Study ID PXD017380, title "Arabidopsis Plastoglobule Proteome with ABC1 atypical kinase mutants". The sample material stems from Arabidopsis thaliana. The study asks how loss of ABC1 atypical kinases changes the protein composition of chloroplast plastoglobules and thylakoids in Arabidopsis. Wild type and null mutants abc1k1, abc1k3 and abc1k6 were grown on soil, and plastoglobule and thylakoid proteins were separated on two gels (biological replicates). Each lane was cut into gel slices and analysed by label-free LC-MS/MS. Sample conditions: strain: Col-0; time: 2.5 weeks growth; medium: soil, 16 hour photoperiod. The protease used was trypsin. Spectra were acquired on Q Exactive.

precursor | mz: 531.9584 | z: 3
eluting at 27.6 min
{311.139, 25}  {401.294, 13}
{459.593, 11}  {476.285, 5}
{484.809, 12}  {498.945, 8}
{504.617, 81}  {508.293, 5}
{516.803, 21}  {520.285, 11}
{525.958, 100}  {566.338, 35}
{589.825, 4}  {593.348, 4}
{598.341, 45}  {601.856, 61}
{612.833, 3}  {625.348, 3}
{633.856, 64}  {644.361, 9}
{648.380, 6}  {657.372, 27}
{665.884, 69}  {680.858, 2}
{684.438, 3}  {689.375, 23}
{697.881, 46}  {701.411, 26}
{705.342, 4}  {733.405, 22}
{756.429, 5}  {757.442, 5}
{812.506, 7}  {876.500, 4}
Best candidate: QAQAYRQM(ox)SLLLR
Estimated confidence: secure, 99%
Lower-ranked matches: nothing close
Calculated monoisotopic mass: 1592.8457 Da | Precursor mass error: +4.8 ppm | Bond coverage: 7 of 12 | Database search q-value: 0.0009 | From protein: ATP synthase subunit alpha, chloroplastic (atpA, P56757) | Observed mass: 1592.853 Da | Residues the ladder does not order: Q7-L10, L11-R13
Peak assignments:
{311.139, 25}(b3-NH3)  {401.294, 13}(y3)
{459.593, 11}(unknown)  {476.285, 5}(unknown)
{484.809, 12}(y8-CH4SO^2+)  {498.945, 8}(unknown)
{504.617, 81}(unknown)  {508.293, 5}(y8-NH3^2+)
{516.803, 21}(y8^2+)  {520.285, 11}(unknown)
{525.958, 100}(precursor-H2O^3+)  {566.338, 35}(y9-CH4SO^2+)
{589.825, 4}(y9-NH3^2+)  {593.348, 4}(unknown)
{598.341, 45}(y9^2+)  {601.856, 61}(y10-CH4SO^2+)
{612.833, 3}(unknown)  {625.348, 3}(y10-NH3^2+)
{633.856, 64}(y10^2+)  {644.361, 9}(unknown)
{648.380, 6}(unknown)  {657.372, 27}(unknown)
{665.884, 69}(y11-CH4SO^2+)  {680.858, 2}(unknown)
{684.438, 3}(unknown)  {689.375, 23}(y11-NH3^2+)
{697.881, 46}(y11^2+)  {701.411, 26}(unknown)
{705.342, 4}(unknown)  {733.405, 22}(y12^2+)
{756.429, 5}(unknown)  {757.442, 5}(unknown)
{812.506, 7}(y7-CH4SO)  {876.500, 4}(y7)